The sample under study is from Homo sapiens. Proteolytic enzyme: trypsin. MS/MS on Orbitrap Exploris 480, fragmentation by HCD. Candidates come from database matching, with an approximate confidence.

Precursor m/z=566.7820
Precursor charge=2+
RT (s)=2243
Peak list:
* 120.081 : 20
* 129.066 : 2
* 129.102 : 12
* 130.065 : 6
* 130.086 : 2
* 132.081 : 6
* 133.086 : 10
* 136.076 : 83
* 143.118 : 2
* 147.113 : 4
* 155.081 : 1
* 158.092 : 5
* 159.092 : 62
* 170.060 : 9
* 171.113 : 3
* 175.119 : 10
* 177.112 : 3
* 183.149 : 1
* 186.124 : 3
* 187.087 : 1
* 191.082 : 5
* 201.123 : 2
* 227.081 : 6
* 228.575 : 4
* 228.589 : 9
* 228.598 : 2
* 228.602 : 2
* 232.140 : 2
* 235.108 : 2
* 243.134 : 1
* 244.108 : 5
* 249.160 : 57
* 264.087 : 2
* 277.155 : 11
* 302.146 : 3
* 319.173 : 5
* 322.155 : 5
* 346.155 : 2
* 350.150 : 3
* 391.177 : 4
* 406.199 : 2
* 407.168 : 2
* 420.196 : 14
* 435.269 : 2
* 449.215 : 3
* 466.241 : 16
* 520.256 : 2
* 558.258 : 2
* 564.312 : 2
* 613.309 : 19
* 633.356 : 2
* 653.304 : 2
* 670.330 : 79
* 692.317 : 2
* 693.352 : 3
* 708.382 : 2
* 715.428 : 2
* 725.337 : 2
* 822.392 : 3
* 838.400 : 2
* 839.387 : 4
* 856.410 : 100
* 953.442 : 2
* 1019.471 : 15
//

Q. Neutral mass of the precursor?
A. Subtract 1.00728 from the m/z and multiply the result by 2: 1131.549 Da.

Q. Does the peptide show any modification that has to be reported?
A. Nope.

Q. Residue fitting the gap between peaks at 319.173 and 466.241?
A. Observed difference: 147.068. Matching residue: phenylalanine (F). Residue mass: 147.068.

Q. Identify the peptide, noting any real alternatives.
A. LYWGFFSGR (high, 99%)

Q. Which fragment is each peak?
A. 120.081 [F immonium]; 136.076 [Y immonium]; 158.092 [y1-NH3]; 159.092 [W immonium]; 175.119 [y1]; 232.140 [y2]; 235.108 [internal-FS]; 244.108 [internal-WG]; 249.160 [a2]; 277.155 [b2]; 302.146 [y3-NH3]; 319.173 [y3]; 322.155 [internal-YW-CO]; 350.150 [internal-YW]; 391.177 [internal-WGF]; 407.168 [internal-YWG]; 420.196 [y7-NH3^2]; 449.215 [y4-NH3]; 466.241 [y4]; 520.256 [b4]; 613.309 [y5]; 653.304 [y6-NH3]; 670.330 [y6]; 838.400 [y7-H2O]; 839.387 [y7-NH3]; 856.410 [y7]; 1019.471 [y8]

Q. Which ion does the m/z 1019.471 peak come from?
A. m/z 1019.471 is assigned as y8, that is, the last 8 residues (YWGFFSGR), charge 1+.

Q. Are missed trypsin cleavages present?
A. Zero missed sites.

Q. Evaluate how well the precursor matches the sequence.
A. The theoretical value, m/z 566.7824, yields a relative error of -0.6 ppm.

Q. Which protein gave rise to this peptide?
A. Beta-1,3-galactosyltransferase 6 (B3GALT6, Q96L58), residues 181 to 189.